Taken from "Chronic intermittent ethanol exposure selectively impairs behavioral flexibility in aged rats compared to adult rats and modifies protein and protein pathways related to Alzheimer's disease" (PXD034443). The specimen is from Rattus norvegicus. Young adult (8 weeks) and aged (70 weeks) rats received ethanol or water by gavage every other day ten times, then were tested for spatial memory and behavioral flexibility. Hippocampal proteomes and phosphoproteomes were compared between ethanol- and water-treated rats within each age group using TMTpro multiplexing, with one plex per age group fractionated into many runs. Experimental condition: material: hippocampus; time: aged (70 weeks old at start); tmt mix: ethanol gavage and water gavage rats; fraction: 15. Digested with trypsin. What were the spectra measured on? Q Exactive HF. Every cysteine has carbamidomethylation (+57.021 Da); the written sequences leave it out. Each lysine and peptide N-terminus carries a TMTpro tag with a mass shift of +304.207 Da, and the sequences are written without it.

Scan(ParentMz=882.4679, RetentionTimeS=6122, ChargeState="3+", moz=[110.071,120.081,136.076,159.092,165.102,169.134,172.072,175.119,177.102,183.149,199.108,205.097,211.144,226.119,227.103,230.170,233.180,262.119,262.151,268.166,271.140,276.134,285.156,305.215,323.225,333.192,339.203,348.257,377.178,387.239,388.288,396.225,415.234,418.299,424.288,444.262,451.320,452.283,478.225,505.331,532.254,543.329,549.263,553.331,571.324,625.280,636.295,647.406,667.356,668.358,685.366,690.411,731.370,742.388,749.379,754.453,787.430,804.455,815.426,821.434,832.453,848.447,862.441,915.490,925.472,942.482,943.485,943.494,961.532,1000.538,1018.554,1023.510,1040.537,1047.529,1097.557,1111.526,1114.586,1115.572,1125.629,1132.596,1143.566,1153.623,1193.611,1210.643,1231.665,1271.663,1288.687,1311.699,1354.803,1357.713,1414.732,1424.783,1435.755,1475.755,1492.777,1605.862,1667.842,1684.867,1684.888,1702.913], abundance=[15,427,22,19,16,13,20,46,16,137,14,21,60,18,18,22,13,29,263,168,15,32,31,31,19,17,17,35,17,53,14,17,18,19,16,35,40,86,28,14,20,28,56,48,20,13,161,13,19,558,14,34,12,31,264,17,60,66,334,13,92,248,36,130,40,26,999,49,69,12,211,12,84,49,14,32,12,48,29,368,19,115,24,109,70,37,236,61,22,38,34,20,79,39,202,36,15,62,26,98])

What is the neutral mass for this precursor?
The calculation (m/z − 1.00728) × 3 returns 2644.382 Da.

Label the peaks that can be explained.
943.485 -> b5, 668.358 -> b3, 120.081 -> Imm-F, 1132.596 -> y11, 815.426 -> b4, 749.379 -> y7, 262.151 -> y2, 848.447 -> y8, 1288.687 -> y13, 1018.554 -> y10, 1492.777 -> y15, 268.166 -> int(PLG), 636.295 -> y6, 183.149 -> int(PL-CO), 915.490 -> a5, 1153.623 -> b7, 1210.643 -> b8, 1702.913 -> y17, 452.283 -> b1, 1040.537 -> b6, 1435.755 -> y14, 1231.665 -> y12, 961.532 -> y9, 1684.867 -> b13, 787.430 -> a4, 211.144 -> int(PL), 549.263 -> y5, 1115.572 -> y11-NH3, 553.331 -> b2, 175.119 -> y1, 925.472 -> b5-H2O, 1475.755 -> y15-NH3, 1357.713 -> b9, 1271.663 -> y13-NH3, 1605.862 -> y16, 1414.732 -> b10, 276.134 -> int(FQ), 305.215 -> intact tag, 285.156 -> int(NGL), 1125.629 -> a7, 262.119 -> int(GFG), 478.225 -> y4, 1684.888 -> y17-H2O, 1193.611 -> b8-NH3, 205.097 -> int(GF), 571.324 -> int(PLGFGV), 172.072 -> int(NG), 415.234 -> int(PLGF), 226.119 -> int(QP), 396.225 -> int(QPLG), 377.178 -> y3, 339.203 -> int(QPL), 424.288 -> a1, 177.102 -> int(GF-CO), 1667.842 -> b13-NH3, 271.140 -> int(GVN), 1097.557 -> y21++, 1000.538 -> y10-H2O, 731.370 -> y7-H2O, 1114.586 -> y11-H2O, 1023.510 -> b6-NH3

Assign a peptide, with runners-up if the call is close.
- FTDFQPLGFGVNGLVLSATDSR - 0.99

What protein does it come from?
Mitogen-activated protein kinase 4 (Mapk4, G3V9J9), residues 20 to 41.